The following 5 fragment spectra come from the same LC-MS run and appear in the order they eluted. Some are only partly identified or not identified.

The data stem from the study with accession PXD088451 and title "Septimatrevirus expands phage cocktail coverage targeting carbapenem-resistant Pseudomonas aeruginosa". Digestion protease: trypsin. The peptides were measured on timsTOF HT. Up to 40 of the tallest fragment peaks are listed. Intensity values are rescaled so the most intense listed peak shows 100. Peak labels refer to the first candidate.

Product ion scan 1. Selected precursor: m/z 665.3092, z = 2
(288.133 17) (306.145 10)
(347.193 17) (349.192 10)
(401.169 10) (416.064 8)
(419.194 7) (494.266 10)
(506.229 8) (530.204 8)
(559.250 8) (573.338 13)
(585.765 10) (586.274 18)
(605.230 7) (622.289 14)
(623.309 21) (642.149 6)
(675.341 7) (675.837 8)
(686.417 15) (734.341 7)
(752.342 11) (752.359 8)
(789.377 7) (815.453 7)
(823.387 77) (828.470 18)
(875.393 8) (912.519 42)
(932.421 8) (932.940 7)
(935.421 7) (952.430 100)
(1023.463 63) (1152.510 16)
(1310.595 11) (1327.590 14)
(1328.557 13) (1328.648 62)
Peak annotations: y3 +AEK = 347.193, y4 +F = 494.266, y5 +E = 623.309, y6 +E = 752.342, y7 +A = 823.387, y8 +E = 952.430, y9 +A = 1023.463, y10^2 +F = 585.765, b3 +ASF = 306.145, b5 +AE = 506.229, y6-18 = 734.341, y10-18 = 1152.510, b3-18 = 288.133, b6-18 = 559.250, int(AEAE) = 401.169, int(FAEA) = 419.194
First choice: ASFAEAEEFAEK via the M+1 peak (99%)
PTMs: none; Monoisotopic mass: 1327.5932 Da; Share of listed intensity explained: 55%; Protein: Uncharacterized protein (A0A6M4B9U1); Order taken from the database: A1-S2, A10-K12

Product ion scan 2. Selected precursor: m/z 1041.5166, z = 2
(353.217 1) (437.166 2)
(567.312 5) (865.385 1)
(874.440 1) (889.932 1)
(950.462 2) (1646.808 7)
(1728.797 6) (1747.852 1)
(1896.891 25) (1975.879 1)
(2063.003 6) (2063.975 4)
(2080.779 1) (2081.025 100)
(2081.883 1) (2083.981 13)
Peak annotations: y5 = 567.312, y16 = 1728.797, y18 +PA = 1896.891, b4 = 353.217, int(YDSA) = 437.166
First choice: ALPAPVDEGEVYDSAPPEPK via the M+1 peak (60%)

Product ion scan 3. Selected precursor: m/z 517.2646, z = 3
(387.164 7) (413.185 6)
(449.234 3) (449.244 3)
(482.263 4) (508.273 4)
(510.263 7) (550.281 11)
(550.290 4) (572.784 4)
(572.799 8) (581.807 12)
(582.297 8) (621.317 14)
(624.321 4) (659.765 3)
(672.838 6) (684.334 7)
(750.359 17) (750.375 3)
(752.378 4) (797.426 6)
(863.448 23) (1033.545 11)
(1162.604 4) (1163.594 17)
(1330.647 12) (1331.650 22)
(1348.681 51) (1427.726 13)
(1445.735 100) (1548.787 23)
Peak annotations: y3 +HHR = 449.234, y4 +T = 550.281, y5 +A = 621.317, y6 +E = 750.359, y7 +L = 863.448, y9 +AV = 1033.545, y10 +E = 1162.604, y10^2 = 581.807, y11 +W = 1348.681, y12 +P = 1445.735, b6 = 684.334, b7 +L = 797.426, y9-18^2 = 508.273, y10-18^2 = 572.799, y11-18 = 1330.647, y11-17 = 1331.650, y12-18 = 1427.726, p-18^3 = 510.263, int(WEA) = 387.164, int(PWE) = 413.185
First choice: TPWEAVLEATHHR via the M+3 peak (99%)
PTMs: none; Monoisotopic mass: 1545.7688 Da; Share of listed intensity explained: 80%; Order taken from the database: A5-V6, H11-R13

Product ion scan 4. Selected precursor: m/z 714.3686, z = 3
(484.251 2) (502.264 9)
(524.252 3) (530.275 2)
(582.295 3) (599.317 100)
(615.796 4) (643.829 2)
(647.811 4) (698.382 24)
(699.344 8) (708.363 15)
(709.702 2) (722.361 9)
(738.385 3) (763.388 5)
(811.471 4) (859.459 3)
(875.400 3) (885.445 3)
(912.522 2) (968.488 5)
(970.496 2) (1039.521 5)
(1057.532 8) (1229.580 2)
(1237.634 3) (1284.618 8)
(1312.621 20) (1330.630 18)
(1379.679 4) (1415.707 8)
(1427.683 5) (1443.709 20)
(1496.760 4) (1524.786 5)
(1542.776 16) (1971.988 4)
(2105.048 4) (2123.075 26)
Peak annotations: y4 = 502.264, y5 +P = 599.317, y6 +V = 698.382, y7 +L = 811.471, y8 +T = 912.522, b5 = 524.252, b7 +LT = 738.385, b8 +F = 885.445, b10 +TA = 1057.532, b12 +N[Deamidated]G = 1229.580, b13 +T = 1330.630, b14 +L = 1443.709, b14^2 = 722.361, b15 +V = 1542.776, y4-18 = 484.251, y5-17 = 582.295, b9-18 = 968.488, b10-18 = 1039.521, b13-18 = 1312.621, b15-18 = 1524.786, b15-17^2 = 763.388, p-18^3 = 708.363
First choice: SAVEHLTFTAN[Deamidated]GTLVPPTER (85%)
PTMs: deamidation on N11; Monoisotopic mass: 2140.0800 Da; Share of listed intensity explained: 75%; Order taken from the database: S1-H5, L6-T7, T9-A10, N11-G12, P17-R20

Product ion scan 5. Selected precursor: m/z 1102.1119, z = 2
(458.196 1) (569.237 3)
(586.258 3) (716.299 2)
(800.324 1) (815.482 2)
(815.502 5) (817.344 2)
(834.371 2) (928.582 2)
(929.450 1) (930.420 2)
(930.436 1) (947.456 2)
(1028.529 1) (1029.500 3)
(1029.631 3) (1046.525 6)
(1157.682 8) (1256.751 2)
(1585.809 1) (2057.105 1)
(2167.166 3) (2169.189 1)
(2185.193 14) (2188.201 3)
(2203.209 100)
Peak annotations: y9 = 815.502, y10 +I = 928.582, y11 +T = 1029.631, y13 +GA = 1157.682, y14 +V = 1256.751, b4 = 458.196, b5 +Q = 586.258, b7 +FT = 834.371, b8 +L = 947.456, b9 +V = 1046.525, b21 = 2057.105, b5-17 = 569.237, b6-17 = 716.299, b7-17 = 817.344, b8-18 = 929.450, b8-17 = 930.436, b9-17 = 1029.500, b16-18 = 1585.809, p = 2203.209
First choice: QNTNQFTLVGATIGTGVLAVAK (90%)
PTMs: none; Monoisotopic mass: 2202.2008 Da; Share of listed intensity explained: 85%; Protein: Uncharacterized protein (A0A6M4B9K2); Order taken from the database: Q1-N4, F6-T7, G10-A11, G14-A21